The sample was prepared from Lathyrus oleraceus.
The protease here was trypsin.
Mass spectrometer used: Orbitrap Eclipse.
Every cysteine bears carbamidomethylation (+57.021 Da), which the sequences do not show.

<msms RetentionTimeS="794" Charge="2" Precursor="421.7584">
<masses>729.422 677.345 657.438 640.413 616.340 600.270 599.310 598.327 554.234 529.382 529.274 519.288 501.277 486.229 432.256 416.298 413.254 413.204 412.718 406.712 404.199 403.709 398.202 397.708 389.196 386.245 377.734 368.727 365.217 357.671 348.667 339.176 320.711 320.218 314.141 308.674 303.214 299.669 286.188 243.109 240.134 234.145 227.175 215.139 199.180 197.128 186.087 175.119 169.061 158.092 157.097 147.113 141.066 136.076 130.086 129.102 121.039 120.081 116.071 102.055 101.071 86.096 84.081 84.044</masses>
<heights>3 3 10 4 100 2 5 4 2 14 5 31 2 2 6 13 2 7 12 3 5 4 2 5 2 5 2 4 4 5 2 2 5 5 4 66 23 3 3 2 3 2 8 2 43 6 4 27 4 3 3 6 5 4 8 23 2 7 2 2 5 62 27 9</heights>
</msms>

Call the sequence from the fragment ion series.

Converting the precursor at m/z 421.7584 (2+) to neutral mass gives 841.502 Da.

y series, C-terminal end first, starting from the mass of water plus a proton (19.018):
y1 175.119: +156.101 = R
y2 303.214: +128.095 = K
y3 432.256: +129.042 = E
y4 519.288: +87.032 = S
y5 616.340: +97.052 = P
y6 729.422: +113.082 = L/I
Going from the last y ion to the whole peptide (MH+): 113.09 = L/I

The peptide ILPSEKR is the match, with a theoretical mass of 841.502 Da. The ladders do not distinguish L from I.

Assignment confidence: near certain, 99%
Fragment assignments: 84.044 is immonium E-H2O | 84.081 is immonium K-NH3 | 86.096 is immonium L/I | 102.055 is immonium E | 158.092 is y1-NH3 | 175.119 is y1 | 199.180 is a2 | 227.175 is b2 | 286.188 is y2-NH3 | 299.669 is y5-H2O^2 | 303.214 is y2 | 308.674 is y5^2 | 365.217 is y6^2 | 432.256 is y3 | 501.277 is y4-H2O | 519.288 is y4 | 598.327 is y5-H2O | 599.310 is y5-NH3 | 616.340 is y5 | 729.422 is y6